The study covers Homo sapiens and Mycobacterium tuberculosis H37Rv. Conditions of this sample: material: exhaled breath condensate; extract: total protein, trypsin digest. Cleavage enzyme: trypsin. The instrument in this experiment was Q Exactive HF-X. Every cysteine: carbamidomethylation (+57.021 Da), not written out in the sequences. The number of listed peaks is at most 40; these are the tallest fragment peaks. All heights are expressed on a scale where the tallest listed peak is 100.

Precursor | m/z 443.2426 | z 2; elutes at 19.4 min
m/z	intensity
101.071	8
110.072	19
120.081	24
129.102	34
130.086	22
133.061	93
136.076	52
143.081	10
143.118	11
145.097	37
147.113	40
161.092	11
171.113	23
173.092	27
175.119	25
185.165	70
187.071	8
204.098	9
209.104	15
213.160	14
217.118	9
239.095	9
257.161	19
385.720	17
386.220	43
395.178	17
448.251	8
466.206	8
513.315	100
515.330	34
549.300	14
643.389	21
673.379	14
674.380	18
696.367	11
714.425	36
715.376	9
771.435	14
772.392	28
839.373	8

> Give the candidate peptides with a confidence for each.
LGSDPGLAR, probability 0.98

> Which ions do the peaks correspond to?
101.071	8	?
110.072	19	?
120.081	24	?
129.102	34	?
130.086	22	?
133.061	93	?
136.076	52	?
143.081	10	?
143.118	11	a2
145.097	37	?
147.113	40	?
161.092	11	?
171.113	23	b2
173.092	27	?
175.119	25	y1
185.165	70	?
187.071	8	?
204.098	9	?
209.104	15	?
213.160	14	?
217.118	9	?
239.095	9	?
257.161	19	y5++
385.720	17	?
386.220	43	?
395.178	17	?
448.251	8	?
466.206	8	?
513.315	100	y5
515.330	34	?
549.300	14	?
643.389	21	?
673.379	14	?
674.380	18	?
696.367	11	?
714.425	36	?
715.376	9	y7
771.435	14	?
772.392	28	y8
839.373	8	?